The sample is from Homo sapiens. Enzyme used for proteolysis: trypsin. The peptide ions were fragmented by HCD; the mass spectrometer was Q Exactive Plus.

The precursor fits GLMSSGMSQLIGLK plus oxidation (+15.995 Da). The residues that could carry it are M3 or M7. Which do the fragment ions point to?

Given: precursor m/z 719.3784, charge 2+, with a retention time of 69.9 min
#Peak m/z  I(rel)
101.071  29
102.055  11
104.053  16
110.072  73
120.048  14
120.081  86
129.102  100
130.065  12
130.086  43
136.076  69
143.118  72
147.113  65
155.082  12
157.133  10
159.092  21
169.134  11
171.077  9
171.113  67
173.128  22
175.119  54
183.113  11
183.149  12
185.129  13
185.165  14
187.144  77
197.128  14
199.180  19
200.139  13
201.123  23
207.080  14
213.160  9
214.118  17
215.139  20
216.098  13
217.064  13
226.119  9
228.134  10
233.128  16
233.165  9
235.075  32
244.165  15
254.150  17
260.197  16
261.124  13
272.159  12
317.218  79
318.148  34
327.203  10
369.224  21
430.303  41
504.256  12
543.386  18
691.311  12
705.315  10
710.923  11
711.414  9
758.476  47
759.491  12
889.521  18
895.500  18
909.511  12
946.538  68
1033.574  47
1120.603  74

The modification is on M3: GLM(+15.99)SSGMSQLIGLK. M3 accounts for y9 at 946.538, y10 at 1033.574 and y11 at 1120.603, which M7 cannot do.

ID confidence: 99%
Interpreted peaks: 101.071 Imm-Q | 104.053 Imm-M | 129.102 y1-18 | 130.086 y1-17 | 143.118 a2 | 147.113 y1 | 171.113 b2 | 254.150 b3-64 | 260.197 y2 | 317.218 y3 | 318.148 b3 | 430.303 y4 | 543.386 y5 | 758.476 y7 | 889.521 y8 | 946.538 y9 | 1033.574 y10 | 1120.603 y11